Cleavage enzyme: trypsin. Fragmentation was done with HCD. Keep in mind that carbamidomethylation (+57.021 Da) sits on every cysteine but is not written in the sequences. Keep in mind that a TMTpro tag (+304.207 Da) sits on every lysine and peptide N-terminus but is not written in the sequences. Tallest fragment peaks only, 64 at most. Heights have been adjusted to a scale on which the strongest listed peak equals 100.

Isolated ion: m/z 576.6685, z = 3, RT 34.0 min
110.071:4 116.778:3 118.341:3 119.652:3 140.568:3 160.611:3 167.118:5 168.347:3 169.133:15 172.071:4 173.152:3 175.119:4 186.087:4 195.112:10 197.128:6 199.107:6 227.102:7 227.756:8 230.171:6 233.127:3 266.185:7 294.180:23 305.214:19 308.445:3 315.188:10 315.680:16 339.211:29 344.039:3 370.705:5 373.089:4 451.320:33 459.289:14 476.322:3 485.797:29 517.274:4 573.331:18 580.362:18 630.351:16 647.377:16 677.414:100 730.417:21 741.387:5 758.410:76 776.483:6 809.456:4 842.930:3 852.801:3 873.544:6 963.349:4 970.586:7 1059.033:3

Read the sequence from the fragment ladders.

A precursor at m/z 576.6685 with charge 3+ means a neutral mass of 1726.984 Da.

y-ion ladder, read starting at the C-terminus, from H2O plus a proton (19.018):
y1 451.320: +432.302 = K(+304.21)
y2 580.362: +129.042 = E
y3 677.414: +97.052 = P
y4 776.483: +99.069 = V
y6 970.586: +194.103 = perhaps P + P
Last y -> MH+ (whole peptide): 757.40 = residues left unassigned

The b ladder begins at 1.007 (a proton) and is read from the N-terminus:
b2 459.289: +458.282 = maybe G + P, after taking off the terminal +304.21; order not shown
b3 573.331: +114.042 = N
b4 630.351: +57.020 = G
b5 758.410: +128.059 = Q

Sequence with mass gaps: [458.282 Da]NGQ[194.103 Da]VPEK.

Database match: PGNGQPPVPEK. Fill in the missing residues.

[+304.2071]-PG accounts for the 458.282 gap (calc. 458.281).
PP accounts for the 194.103 gap (calc. 194.106).
Its calculated mass is 1726.986 Da, and the precursor gives 1726.984.

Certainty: 99%
Fragment ions:
  677.414 y3
  758.410 b5
  451.320 y1
  339.211 y3 2+
  485.797 y6 2+
  294.180 int PPV
  730.417 a5
  305.214 whole tag
  580.362 y2
  573.331 b3
  630.351 b4
  169.133 int PV-CO
  459.289 b2
  195.112 int PP
  970.586 y6
  227.102 int PE
  199.107 int PE-CO
  776.483 y4
  197.128 int PV
  167.118 int PP-CO
  741.387 b5-NH3
  172.071 int GN
  186.087 int GQ